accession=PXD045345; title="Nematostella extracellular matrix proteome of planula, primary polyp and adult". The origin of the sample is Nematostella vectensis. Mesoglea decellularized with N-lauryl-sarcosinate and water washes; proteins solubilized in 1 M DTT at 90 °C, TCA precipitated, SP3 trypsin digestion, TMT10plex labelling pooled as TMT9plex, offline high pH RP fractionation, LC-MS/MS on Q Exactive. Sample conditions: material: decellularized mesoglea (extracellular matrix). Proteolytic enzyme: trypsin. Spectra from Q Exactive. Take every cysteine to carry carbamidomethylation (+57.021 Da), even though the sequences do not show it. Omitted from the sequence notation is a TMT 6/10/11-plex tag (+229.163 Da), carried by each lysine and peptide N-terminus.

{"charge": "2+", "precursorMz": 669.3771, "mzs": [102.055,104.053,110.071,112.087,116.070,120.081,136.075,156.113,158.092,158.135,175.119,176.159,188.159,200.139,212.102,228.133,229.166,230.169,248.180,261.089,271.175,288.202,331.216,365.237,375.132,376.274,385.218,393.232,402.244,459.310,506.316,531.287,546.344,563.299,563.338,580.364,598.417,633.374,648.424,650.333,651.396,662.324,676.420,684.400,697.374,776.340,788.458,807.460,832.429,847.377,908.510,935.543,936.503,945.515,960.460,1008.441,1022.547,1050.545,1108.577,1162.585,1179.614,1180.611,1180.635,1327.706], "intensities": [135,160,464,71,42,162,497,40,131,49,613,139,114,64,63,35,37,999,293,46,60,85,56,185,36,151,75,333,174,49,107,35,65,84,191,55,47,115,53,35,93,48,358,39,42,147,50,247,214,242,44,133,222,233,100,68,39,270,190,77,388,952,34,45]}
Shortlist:
1) YLGLMENIR - very high, 99%
Modifications: only the fixed ones; Chemical formula: C57[13C]4H101N14[15N]O16S; Matched intensity: 55%; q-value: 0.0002; Protein: Uncharacterized protein (NEMVEDRAFT_v1g177548, A7RGF6); Protein positions: 623-631; Organism: Nematostella vectensis
Assignments: {"230.169": "whole tag", "175.119": "y1", "136.075": "imm Y", "676.420": "b4", "393.232": "b1", "1050.545": "b7", "807.460": "b5", "945.515": "y8", "936.503": "b6", "832.429": "y7", "563.338": "b3", "365.237": "a1", "402.244": "y3", "104.053": "imm M", "102.055": "imm E", "158.092": "y1-NH3", "506.316": "b2", "288.202": "y2", "385.218": "y3-NH3", "112.087": "imm R-NH3", "200.139": "int(NI-CO)", "271.175": "y2-NH3", "648.424": "a4", "662.324": "y5", "261.089": "int(ME)", "908.510": "a6", "1022.547": "a7", "375.132": "int(MEN)", "228.133": "int(NI)", "531.287": "y4"}